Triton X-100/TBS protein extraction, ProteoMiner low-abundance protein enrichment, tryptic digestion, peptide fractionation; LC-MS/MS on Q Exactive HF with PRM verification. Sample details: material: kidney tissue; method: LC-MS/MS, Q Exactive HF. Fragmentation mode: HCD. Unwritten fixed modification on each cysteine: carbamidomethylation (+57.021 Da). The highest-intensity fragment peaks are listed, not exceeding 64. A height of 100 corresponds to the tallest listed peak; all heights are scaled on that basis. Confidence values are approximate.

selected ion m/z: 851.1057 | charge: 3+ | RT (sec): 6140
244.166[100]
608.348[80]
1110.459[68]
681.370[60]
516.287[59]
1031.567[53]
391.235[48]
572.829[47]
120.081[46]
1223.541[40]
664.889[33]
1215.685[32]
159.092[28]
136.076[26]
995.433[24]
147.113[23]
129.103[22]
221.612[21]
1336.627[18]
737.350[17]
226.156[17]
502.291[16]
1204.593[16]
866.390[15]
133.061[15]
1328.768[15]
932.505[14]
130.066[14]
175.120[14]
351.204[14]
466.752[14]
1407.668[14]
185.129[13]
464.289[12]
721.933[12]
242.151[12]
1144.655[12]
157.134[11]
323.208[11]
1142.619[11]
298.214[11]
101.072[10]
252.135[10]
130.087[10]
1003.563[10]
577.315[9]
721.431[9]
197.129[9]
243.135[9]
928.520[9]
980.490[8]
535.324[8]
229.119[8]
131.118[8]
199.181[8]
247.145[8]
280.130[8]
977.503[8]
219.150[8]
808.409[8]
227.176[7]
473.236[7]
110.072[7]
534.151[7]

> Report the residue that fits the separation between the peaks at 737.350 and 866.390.
A gap of 129.040 fits glutamate (E), residue mass 129.043.

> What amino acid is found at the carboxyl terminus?
Residue: lysine (K).

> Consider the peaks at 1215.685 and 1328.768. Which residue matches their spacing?
Taking the difference yields 113.083, in agreement with leucine or isoleucine (L/I), residue mass 113.084.

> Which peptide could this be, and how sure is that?
IERPANPPGVLALLDEECWFPK (confidence 0.99)

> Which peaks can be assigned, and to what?
120.081 [immonium F], 129.103 [y1-H2O], 130.087 [y1-NH3], 147.113 [y1], 157.134 [LA-CO internal], 159.092 [immonium W], 185.129 [LA internal], 199.181 [LL-CO internal], 226.156 [y2-H2O], 227.176 [LL internal], 229.119 [LD internal], 243.135 [b2], 244.166 [y2], 252.135 [PPG internal], 298.214 [LAL internal], 351.204 [PPGV internal], 391.235 [y3], 464.289 [PPGVL internal], 466.752 [b9++], 516.287 [b10++], 534.151 [DEEC internal], 535.324 [PPGVLA internal], 572.829 [b11++], 577.315 [y4], 608.348 [b12++], 664.889 [b13++], 681.370 [b6], 721.431 [b14++], 721.933 [b14++ isotope], 737.350 [y5], 866.390 [y6], 932.505 [b9], 995.433 [y7], 1031.567 [b10], 1110.459 [y8], 1144.655 [b11], 1215.685 [b12], 1223.541 [y9], 1328.768 [b13], 1336.627 [y10], 1407.668 [y11]

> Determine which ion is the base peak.
The peak at m/z 244.166 comes from y2, that is, the last 2 residues (PK), charge 1+.

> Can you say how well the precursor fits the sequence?
The calculated value is m/z 851.1053, and the resulting error is +0.5 ppm.